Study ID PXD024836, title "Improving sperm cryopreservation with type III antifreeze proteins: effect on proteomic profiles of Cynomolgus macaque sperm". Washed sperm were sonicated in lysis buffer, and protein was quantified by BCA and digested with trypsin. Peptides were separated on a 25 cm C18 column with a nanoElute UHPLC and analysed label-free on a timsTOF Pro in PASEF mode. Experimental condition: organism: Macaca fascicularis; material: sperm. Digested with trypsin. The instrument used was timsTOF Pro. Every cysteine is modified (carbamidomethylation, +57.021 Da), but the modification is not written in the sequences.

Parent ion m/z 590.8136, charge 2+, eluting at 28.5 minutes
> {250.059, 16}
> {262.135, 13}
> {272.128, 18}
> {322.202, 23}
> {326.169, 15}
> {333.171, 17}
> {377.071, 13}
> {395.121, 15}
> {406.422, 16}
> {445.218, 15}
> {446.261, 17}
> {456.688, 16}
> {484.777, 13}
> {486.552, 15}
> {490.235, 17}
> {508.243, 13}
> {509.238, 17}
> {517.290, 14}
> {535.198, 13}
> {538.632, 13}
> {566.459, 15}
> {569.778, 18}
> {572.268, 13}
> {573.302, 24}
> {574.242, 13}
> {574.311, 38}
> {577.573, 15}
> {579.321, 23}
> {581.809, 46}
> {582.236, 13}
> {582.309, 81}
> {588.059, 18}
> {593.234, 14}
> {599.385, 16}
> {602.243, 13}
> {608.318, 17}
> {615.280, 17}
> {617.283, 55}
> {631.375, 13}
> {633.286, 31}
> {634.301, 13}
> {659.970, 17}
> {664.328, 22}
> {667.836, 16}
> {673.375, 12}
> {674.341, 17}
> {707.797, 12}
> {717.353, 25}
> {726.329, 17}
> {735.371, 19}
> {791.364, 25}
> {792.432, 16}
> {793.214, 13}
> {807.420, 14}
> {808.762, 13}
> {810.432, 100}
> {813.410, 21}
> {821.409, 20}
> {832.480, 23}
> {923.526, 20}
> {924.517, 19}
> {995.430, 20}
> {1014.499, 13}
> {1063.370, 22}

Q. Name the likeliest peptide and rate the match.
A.
1) EQLHVQLADK, high, 99%

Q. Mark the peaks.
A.
m/z 810.432: y7
m/z 581.809: prec-H2O(2+)
m/z 574.311: y5
m/z 717.353: b6-H2O
m/z 735.371: b6
m/z 333.171: y3
m/z 490.235: b4-H2O
m/z 517.290: y9-H2O(2+)
m/z 508.243: b4
m/z 262.135: y2
m/z 673.375: y6

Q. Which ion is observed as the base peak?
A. m/z 810.432 is labelled y7, which refers to the last 7 residues (HVQLADK), charge 1+.

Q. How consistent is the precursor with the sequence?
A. From the calculated m/z, 590.8197, an error of -10.3 ppm follows.

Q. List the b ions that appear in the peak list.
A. b4 and b6.

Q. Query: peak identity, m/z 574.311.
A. m/z 574.311, ion y5, the last 5 residues (QLADK), charge 1+.